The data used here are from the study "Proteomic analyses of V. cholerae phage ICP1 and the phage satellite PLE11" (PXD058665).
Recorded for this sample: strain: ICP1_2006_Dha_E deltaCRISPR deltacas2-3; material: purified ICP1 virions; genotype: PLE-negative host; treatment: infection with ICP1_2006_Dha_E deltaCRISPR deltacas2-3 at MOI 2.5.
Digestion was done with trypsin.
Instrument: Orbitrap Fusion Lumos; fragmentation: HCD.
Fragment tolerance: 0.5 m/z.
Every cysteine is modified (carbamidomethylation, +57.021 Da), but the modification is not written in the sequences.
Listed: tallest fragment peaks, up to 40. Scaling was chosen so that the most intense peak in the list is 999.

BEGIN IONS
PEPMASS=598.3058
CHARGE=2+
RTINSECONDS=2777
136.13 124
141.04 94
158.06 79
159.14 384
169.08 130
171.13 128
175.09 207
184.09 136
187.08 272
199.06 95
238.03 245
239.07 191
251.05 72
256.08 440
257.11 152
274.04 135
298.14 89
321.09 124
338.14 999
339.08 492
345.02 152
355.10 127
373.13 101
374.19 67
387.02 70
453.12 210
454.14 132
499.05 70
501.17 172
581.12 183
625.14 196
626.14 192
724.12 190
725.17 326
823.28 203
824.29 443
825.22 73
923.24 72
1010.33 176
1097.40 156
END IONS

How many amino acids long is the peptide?
A total of 11 residues.

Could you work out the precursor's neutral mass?
Result 1194.597 Da; calc: (m/z − 1.00728) × 2.

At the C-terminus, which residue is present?
R, arginine.

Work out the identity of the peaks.
175.09 = y1 +R | 338.14 = y2 +Y | 453.12 = y3 +D | 625.14 = y5 +GD | 724.12 = y6 +V | 823.28 = y7 +V | 187.08 = b2 +VS | 274.04 = b3 +S | 373.13 = b4 +V | 158.06 = y1-NH3 | 321.09 = y2-NH3 | 169.08 = b2-H2O | 256.08 = b3-H2O | 355.10 = b4-H2O | 159.14 = a2 | 136.13 = Y immonium

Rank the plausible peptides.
{"VSSVVVGDDYR": "99%"}

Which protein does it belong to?
Putative baseplate component (ORF73, F1D195, Vibrio phage), residues 142 to 152.

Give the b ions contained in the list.
b2, b3 and b4.

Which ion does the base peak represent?
For m/z 338.14, the assignment is y2: the last 2 residues (YR), charge 1+.

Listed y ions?
y1, y2, y3, y5, y6 and y7.